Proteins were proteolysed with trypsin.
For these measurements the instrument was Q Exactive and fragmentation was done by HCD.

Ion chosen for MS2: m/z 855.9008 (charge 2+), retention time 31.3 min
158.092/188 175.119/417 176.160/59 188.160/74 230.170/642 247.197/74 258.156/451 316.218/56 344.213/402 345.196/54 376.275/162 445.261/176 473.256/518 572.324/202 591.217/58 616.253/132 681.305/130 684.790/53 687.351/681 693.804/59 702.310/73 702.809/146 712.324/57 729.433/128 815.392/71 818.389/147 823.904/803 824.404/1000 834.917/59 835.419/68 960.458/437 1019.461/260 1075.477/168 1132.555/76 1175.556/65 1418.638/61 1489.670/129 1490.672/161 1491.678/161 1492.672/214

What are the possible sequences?
[TMT6plex]-NEVDMSNIQEM[Oxidation]R
Probability correct: 99%

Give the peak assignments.
y1+ (175.119), b1+ (344.213), b2+ (473.256), b3+ (572.324), b4+ (687.351), b5+ (818.389), b7+ (1019.461), b8+ (1132.555), y1-NH3+ (158.092), y2-CH4SO+ (258.156), y8-CH4SO+ (960.458), y9-CH4SO+ (1075.477), a1+ (316.218), a2+ (445.261), parent-CH4SO++ (823.904), cleaved tag (230.170), parent-CH4SO++ isotope (824.404)

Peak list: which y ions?
y1.

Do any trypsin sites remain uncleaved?
No missed cleavages.